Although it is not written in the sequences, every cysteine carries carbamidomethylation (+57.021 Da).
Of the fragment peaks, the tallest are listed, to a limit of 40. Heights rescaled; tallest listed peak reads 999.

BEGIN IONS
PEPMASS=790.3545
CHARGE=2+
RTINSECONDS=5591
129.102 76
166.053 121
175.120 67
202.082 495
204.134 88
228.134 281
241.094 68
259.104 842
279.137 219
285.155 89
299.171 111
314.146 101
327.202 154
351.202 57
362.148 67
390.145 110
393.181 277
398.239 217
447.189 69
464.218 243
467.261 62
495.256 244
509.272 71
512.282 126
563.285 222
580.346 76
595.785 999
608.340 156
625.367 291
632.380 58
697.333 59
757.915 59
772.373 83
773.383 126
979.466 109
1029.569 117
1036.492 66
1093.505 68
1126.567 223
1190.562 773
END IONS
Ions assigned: y2 at 204.134, y3 at 351.202, y6 at 697.333, y9 at 979.466, y10 at 1036.492, y11 at 1093.505, y12 at 1190.562, y12^2 at 595.785, b2 at 202.082, b3 at 259.104, b4 at 390.145, y1-H2O at 129.102, y12-CH4SO at 1126.567, b3-H2O at 241.094, a4 at 362.148
Potential peptides:
1. NSGMPGGPGQAM[Oxidation]QFGK	99%
Calculated monoisotopic mass: 1578.6919 Da | Precursor mass error: +1.6 ppm | Explained intensity: 53% | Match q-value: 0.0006 | Precursor neutral mass: 1578.694 Da

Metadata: The sample: organism: Synechococcus; treatment: cyanophage infection. Proteins were cut into peptides with trypsin. Mass spectrometer: Q Exactive. Fragmentation method: HCD.